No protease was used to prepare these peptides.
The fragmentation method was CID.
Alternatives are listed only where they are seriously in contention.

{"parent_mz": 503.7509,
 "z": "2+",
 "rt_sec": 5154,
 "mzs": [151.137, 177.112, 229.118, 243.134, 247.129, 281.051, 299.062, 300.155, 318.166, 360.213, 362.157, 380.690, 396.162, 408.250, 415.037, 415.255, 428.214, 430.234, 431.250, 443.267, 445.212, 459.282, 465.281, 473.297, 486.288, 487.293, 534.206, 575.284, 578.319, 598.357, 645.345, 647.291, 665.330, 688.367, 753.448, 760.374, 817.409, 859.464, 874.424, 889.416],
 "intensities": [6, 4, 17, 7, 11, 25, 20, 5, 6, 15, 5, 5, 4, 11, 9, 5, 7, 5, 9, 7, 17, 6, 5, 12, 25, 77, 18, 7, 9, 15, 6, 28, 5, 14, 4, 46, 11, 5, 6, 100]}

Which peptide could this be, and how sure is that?
MMVGDLLEV
Chance of being right: 99%

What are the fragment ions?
{"247.129": "y2", "360.213": "y3", "473.297": "y4", "645.345": "y6", "362.157": "b3", "534.206": "b5", "647.291": "b6", "760.374": "b7", "889.416": "b8", "229.118": "y2-H2O", "243.134": "int LE"}